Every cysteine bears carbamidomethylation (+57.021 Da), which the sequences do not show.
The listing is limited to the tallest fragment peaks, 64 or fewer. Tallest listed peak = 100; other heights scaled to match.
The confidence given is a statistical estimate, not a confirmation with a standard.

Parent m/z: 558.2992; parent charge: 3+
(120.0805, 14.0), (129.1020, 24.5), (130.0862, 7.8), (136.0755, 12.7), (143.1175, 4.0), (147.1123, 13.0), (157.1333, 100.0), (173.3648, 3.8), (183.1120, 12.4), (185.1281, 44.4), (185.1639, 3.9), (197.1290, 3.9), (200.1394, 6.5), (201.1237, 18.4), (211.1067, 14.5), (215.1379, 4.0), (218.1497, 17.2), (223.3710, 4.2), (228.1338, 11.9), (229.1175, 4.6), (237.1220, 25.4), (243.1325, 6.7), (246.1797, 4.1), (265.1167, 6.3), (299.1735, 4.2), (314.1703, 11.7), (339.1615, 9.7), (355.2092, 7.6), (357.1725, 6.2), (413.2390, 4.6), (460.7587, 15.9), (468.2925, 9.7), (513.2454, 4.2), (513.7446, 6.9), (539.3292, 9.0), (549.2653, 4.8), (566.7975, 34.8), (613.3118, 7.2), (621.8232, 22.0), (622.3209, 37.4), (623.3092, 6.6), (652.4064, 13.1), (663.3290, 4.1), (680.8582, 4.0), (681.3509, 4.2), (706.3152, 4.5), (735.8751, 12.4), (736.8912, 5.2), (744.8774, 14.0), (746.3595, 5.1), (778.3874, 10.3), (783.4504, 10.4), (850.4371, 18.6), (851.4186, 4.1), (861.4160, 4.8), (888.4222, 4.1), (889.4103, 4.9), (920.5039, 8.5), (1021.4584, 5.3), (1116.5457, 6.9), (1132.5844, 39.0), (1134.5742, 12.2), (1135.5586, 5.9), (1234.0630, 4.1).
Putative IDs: {"ALEVQPDHMLALHAK": "near certain"}
Modifications: none; Chemical formula: C74H121N21O21S; Bonds covered: 12 of 14; Protein match: Tetratricopeptide repeat family protein (BATR1942_11470, A0ABM5LZ60); Residues: 196-210; Taxon: Bacillus atrophaeus
Peaks accounted for: [(129.1020, "y1-H2O"), (130.0862, "y1-NH3"), (147.1123, "y1"), (157.1333, "a2"), (185.1281, "b2"), (200.1394, "y2-H2O"), (201.1237, "y2-NH3"), (211.1067, "EV-H2O internal"), (215.1379, "LE-CO internal"), (218.1497, "y2"), (228.1338, "VQ internal"), (229.1175, "EV internal"), (243.1325, "LE internal"), (314.1703, "b3"), (355.2092, "y3"), (413.2390, "b4"), (460.7587, "y8++"), (468.2925, "y4"), (539.3292, "y5"), (566.7975, "y10++"), (621.8232, "y11-H2O++"), (622.3209, "y11-NH3++"), (652.4064, "y6"), (735.8751, "y13-H2O++"), (744.8774, "y13++"), (783.4504, "y7"), (920.5039, "y8"), (1021.4584, "b9"), (1116.5457, "b10-H2O"), (1132.5844, "y10"), (1134.5742, "b10")]

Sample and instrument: Species: Bacillus atrophaeus ATCC 9372. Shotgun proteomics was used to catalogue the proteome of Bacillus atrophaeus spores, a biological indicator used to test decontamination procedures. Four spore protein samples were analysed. Enzyme: trypsin. Mass spectrometer used: Q Exactive HF.